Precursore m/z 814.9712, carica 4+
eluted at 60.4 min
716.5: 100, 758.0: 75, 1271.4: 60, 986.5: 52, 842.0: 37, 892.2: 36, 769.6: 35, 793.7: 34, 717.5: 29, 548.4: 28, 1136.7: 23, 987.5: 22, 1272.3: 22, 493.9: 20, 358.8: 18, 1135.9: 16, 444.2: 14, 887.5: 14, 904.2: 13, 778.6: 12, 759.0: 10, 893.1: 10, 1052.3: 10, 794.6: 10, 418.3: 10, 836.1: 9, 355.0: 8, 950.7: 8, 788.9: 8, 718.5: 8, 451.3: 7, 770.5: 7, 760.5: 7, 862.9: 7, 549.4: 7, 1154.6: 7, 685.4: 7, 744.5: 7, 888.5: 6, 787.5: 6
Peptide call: (+304.21)-IPENEVPAPVK(+304.21)PVTDSTSAPAPK(+304.21)
How sure: 0.90
PTMs: a TMTpro tag on the N-terminus, a TMTpro tag on K11 and a TMTpro tag on K23
Molecular formula: C128[13C]21H245N29[15N]6O44
Calculated mass: 3255.8536 Da
Precursor error: +0.6 ppm
Backbone bonds with an ion: 9 of 22
Protein: Intersectin-1 (ITSN1, Q15811)
Measured neutral mass: 3255.856 Da
Peak assignments: 451.3 = y1, 548.4 = y2, 716.5 = y4, 358.8 = y4^2, 787.5 = y5, 1052.3 = y15^2, 1135.9 = y17^2, 758.0 = y17^3, 418.3 = b1, 887.5 = b5, 444.2 = b5^2, 986.5 = b6, 493.9 = b6^2, 1154.6 = b8, 892.2 = b11^2, 1271.4 = b19^2, 769.6 = y5-H2O, 549.4 = y2 M+1, 717.5 = y4 M+1, 888.5 = b5 M+1, 987.5 = b6 M+1

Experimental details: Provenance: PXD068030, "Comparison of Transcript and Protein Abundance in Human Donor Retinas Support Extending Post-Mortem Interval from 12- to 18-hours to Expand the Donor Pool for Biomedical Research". Source species: Homo sapiens. Recorded for this sample: material: retina (macular punch inferior to fovea); mixed in multiplex: post-mortem interval 12 h and 18 h, 7 donors; fraction: high pH fraction 25% acetonitrile. Proteolysis was carried out with trypsin. Peptides were fragmented with CID and the spectra were recorded on Orbitrap Eclipse. MS2 resolution: low (0.5 m/z tolerance).